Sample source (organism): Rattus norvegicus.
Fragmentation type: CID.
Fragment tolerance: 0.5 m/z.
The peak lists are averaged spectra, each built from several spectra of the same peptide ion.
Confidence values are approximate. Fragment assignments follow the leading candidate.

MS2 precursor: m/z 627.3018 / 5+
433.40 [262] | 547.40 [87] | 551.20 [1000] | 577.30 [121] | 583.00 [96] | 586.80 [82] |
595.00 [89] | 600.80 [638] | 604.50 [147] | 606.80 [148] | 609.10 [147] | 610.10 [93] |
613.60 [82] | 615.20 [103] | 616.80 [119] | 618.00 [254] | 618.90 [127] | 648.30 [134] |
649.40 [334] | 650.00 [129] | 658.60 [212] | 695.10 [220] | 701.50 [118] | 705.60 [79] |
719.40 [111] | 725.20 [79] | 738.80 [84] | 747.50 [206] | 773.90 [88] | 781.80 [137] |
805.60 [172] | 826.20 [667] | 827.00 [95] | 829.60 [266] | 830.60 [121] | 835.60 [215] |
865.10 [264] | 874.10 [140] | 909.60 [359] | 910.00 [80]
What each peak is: 547.40 [y5], 648.30 [y6], 719.40 [y7], 658.60 [y13++], 773.90 [b13++], 874.10 [b15++], 909.60 [b16++], 705.60 [y21-H2O+++]
Top candidate: IHSMC(+57.02)PDC(+57.02)PHPVDLSAPSVLEAATESLAK [90%]
Formula: C133H214N36O45S3
Monoisotopic mass: 3131.4726 Da
Intensity explained: 15%
Bonds covered: 6 of 28
Source protein: Fetuin-B (Fetub, Q9QX79)
Protein positions: 150-178
Residues whose order the peaks leave open: I1-D13, L14-S15, P17-A22, E25-K29